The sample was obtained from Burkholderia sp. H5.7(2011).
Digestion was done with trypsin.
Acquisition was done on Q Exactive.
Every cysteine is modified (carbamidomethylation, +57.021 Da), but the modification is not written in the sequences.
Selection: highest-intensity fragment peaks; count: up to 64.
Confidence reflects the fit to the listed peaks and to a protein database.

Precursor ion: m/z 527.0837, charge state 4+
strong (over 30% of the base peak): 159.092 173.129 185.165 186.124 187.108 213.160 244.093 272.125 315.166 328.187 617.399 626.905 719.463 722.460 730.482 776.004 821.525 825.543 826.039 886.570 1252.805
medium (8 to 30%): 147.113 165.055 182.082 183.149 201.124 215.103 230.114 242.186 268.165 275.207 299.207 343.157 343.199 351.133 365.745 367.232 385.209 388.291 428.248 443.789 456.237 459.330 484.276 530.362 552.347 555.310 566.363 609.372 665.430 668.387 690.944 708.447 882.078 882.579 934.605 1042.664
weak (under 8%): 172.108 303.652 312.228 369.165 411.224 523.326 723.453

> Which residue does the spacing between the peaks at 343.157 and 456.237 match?
Between the peaks lies a gap of 113.080, matching leucine or isoleucine (L/I), for which the residue mass is 113.084.

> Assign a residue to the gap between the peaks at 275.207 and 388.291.
They sit 113.084 apart, and that matches leucine or isoleucine (L/I) (residue mass 113.084).

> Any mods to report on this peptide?
None.

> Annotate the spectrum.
{"147.11": "y1", "275.21": "y2", "388.29": "y3", "459.33": "y4", "530.36": "y5", "617.40": "y6", "730.48": "y7", "365.75": "y7²⁺", "886.57": "y9", "443.79": "y9²⁺", "1042.66": "y11", "1252.81": "y13", "626.91": "y13²⁺", "690.94": "y14²⁺", "719.46": "y15²⁺", "776.00": "y16²⁺", "825.54": "y17²⁺", "882.08": "y18²⁺", "244.09": "b3", "343.16": "b4", "456.24": "b5", "555.31": "b6", "668.39": "b7", "523.33": "b11-H2O²⁺", "315.17": "a4", "428.25": "a5", "173.13": "int. LS-CO", "185.17": "int. VL-CO", "186.12": "int. GK", "187.11": "int. DV-CO", "201.12": "int. LS", "213.16": "int. VL", "215.10": "int. DV", "230.11": "int. SAA", "242.19": "int. LK", "268.17": "int. PLG", "272.13": "int. GDV", "299.21": "int. LGK", "312.23": "int. VLV", "328.19": "int. DVL", "343.20": "int. LSAA", "367.23": "int. PLGV", "385.21": "int. GDVL", "826.04": "y17²⁺ iso1", "882.58": "y18²⁺ iso1"}

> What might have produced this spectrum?
AGDVLVLGKPLGVGVLSAALKK (very strong)

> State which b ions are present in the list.
b3, b4, b5, b6 and b7.

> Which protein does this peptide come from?
Selenide, water dikinase (selD, A0A1B4Q3A5, Burkholderia cepacia), residues 179 to 200 (shared; other genes: 1).

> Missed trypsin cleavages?
The number of missed sites is 1: after K21.

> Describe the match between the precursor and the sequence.
The calculated m/z is 527.0819, so the error is +3.5 ppm.